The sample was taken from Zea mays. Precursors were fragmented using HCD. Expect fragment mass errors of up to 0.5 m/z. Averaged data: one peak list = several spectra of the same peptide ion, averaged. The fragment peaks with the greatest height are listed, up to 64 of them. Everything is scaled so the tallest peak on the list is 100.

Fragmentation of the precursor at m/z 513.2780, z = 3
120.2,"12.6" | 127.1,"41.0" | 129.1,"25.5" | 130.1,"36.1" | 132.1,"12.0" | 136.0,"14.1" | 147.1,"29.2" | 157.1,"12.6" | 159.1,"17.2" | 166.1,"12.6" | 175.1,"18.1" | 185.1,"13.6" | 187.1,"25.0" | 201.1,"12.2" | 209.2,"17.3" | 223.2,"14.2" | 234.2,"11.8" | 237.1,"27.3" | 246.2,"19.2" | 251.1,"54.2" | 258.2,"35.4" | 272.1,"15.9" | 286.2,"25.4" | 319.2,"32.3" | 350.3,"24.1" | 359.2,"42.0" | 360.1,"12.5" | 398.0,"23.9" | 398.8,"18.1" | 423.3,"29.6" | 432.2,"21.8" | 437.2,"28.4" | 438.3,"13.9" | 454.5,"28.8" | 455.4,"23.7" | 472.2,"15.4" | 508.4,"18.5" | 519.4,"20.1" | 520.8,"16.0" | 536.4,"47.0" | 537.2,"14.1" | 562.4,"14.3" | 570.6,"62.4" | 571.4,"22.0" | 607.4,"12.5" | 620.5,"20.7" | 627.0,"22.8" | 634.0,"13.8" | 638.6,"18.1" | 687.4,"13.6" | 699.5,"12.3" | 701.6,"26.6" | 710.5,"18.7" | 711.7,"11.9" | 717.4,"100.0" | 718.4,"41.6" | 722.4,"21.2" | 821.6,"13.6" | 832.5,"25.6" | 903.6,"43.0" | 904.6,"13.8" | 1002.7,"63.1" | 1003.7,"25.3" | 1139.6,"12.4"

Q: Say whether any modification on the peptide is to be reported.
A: Affirmative: carbamidomethylation on C10.

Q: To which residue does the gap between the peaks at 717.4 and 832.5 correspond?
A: A difference of 115.1 is observed; it matches aspartate (D), residue mass 115.0.

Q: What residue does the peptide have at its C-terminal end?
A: K, that is, lysine.

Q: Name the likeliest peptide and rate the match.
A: VWIHVADPTC(cam)LVK
Confidence: 99%

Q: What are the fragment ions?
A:
* 717.4 = y6
* 1002.7 = y9
* 570.6 = y10²⁺
* 536.4 = b4
* 903.6 = y8
* 359.2 = y6²⁺ or y3
* 718.4 = y6 M+1
* 130.1 = y1-NH3
* 258.2 = a2
* 147.1 = y1
* 832.5 = y7
* 129.1 = y1-H2O
* 286.2 = b2
* 1003.7 = y9 M+1
* 627.0 = y11²⁺
* 620.5 = y5
* 519.4 = y4
* 246.2 = y2
* 508.4 = a4
* 159.1 = immonium W
* 537.2 = b4 M+1
* 904.6 = y8 M+1
* 687.4 = b12-H2O²⁺
* 821.6 = b7
* 607.4 = a5
* 1139.6 = y10
* 699.5 = y6-H2O

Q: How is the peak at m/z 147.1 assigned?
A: The peak at m/z 147.1 is y1: the last residue (K), charge 1+.